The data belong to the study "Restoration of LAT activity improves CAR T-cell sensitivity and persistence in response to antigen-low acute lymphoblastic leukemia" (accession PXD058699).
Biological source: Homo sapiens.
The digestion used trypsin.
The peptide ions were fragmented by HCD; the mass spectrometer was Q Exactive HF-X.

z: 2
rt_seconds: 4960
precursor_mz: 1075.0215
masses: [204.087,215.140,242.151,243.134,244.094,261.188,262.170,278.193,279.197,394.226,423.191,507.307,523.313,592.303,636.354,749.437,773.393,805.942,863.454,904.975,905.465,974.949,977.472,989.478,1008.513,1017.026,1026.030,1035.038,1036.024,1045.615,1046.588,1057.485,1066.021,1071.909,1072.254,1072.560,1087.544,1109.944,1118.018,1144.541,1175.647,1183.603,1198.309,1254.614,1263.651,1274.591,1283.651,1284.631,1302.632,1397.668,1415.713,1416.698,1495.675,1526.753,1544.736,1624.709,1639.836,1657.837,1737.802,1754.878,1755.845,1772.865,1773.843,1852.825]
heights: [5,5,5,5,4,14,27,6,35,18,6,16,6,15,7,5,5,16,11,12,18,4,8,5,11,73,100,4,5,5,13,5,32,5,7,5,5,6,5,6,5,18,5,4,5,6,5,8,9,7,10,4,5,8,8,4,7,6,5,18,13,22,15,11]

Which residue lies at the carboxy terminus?
K, lysine.

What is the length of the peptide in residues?
It has 17 residues.

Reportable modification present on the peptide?
Yes. Mods: phosphorylation on T3, a heavy SILAC label on R9 and a SILAC label on K17.

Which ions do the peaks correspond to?
279.197 is y2 | 394.226 is y3 | 507.307 is y4 | 636.354 is y5 | 749.437 is y6 | 805.942 is y13²⁺ | 863.454 is y14²⁺ | 243.134 is b2 | 1755.845 is b14 | 261.188 is y2-H2O | 262.170 is y2-NH3 | 904.975 is y15-H3PO4²⁺ | 1302.632 is b11-H3PO4 | 1415.713 is b12-H3PO4 | 1495.675 is b12-H2O | 1624.709 is b13-H2O | 1657.837 is b14-H3PO4 | 1737.802 is b14-H2O | 1772.865 is b15-H3PO4 | 1852.825 is b15-H2O | 215.140 is a2 | 1026.030 is p-H3PO4²⁺ | 1066.021 is p-H2O²⁺ | 242.151 is internal LQ | 244.094 is internal DQ

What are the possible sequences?
ELT(ph)DEEAER(+6)LQLEIDQK(+4) (99%)

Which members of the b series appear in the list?
b2 and b14.

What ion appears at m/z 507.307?
You are looking at y4 at m/z 507.307, which corresponds to the last 4 residues (IDQK), charge 1+.